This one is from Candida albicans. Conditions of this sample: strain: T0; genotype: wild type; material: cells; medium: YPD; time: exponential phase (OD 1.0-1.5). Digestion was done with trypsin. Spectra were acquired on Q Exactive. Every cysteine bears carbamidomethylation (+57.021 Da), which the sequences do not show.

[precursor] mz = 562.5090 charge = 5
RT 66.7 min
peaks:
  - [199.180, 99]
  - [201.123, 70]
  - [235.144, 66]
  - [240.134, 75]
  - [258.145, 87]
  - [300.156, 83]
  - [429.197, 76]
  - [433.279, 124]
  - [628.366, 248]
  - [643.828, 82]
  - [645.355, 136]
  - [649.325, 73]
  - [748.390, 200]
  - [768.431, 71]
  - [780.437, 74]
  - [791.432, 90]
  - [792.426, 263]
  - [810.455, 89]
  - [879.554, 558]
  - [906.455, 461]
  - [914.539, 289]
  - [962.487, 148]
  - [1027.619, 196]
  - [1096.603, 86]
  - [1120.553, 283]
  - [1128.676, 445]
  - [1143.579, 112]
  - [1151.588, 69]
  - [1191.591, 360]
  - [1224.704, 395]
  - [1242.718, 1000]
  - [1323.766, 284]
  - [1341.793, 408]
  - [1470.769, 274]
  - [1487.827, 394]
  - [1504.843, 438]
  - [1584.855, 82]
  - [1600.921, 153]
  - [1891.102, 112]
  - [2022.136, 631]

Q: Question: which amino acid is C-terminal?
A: Lysine (K)

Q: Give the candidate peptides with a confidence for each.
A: SAVKELYDVDALYVNTLIRPN[Deamidated]GTKK 95%

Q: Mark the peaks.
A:
1242.718	y11
906.455	b8
1128.676	y10
1504.843	y13
1341.793	y12
1224.704	y11-H2O
1487.827	y13-NH3
1191.591	b11
914.539	y8
1323.766	y12-H2O
1120.553	b10
628.366	b6
1027.619	y9
1600.921	y14-NH3
645.355	y6
433.279	y4
791.432	b7
258.145	b3
300.156	int(DAL)
643.828	b12-H2O++
240.134	b3-H2O

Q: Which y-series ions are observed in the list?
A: y4, y6, y8, y9, y10, y11, y12 and y13.

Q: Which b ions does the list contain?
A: b3, b6, b7, b8, b10 and b11.